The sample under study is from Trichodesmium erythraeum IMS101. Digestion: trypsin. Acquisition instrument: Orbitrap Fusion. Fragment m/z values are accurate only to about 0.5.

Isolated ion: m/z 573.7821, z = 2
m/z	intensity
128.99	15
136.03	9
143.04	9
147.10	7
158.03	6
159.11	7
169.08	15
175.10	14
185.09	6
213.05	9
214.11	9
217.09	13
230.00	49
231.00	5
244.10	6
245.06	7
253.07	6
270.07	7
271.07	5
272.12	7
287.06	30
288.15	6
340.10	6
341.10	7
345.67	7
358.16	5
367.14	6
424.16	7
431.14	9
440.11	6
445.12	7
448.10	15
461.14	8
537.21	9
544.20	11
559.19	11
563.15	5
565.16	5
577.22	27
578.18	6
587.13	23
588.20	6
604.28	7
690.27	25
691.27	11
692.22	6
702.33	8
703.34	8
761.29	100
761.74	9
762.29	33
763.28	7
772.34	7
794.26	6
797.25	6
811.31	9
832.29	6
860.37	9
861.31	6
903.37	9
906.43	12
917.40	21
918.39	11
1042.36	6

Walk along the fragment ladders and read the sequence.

Charge 2+ and m/z 573.7821 put the neutral mass of the precursor at 1145.550 Da.

y series from the C-terminal end, starting value H2O + H+ (19.018):
y1 175.10: +156.08 = R
y2 288.15: +113.05 = L/I
y3 448.10: +159.95 = C(+57.02)
y4 577.22: +129.12 = E
y5 690.27: +113.05 = L/I
y6 761.29: +71.02 = A
y7 860.37: +99.08 = V
y8 917.40: +57.03 = G
Intact peptide (MH+) less the final y ion: 229.16 = a mass that would fit D + N, or K/Q + T

b ions in order from the N-terminus, measured from a proton (1.007):
b2 230.00: +228.99 = a mass that would fit D + N, or K/Q + T
b3 287.06: +57.06 = G

From these steps alone: [228.99 Da]GVALEC[+57.0215]LR. Each L may be isoleucine.

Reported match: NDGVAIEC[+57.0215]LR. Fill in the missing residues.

228.99 = ND (calculated 229.070)
The whole peptide comes to 1145.550 Da, against 1145.550 measured.

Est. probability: 0.99
Fragment ions:
m/z 175.10: y(1)
m/z 288.15: y(2)
m/z 448.10: y(3)
m/z 577.22: y(4)
m/z 690.27: y(5)
m/z 345.67: y(5)++
m/z 761.29: y(6)
m/z 860.37: y(7)
m/z 917.40: y(8)
m/z 230.00: b(2)
m/z 287.06: b(3)
m/z 158.03: y(1)-NH3
m/z 559.19: y(4)-H2O
m/z 213.05: b(2)-NH3
m/z 440.11: b(5)-NH3
m/z 358.16: a(4)
m/z 431.14: y(3)-NH3 or y(7)++
m/z 578.18: y(4) iso1
m/z 691.27: y(5) iso1
m/z 918.39: y(8) iso1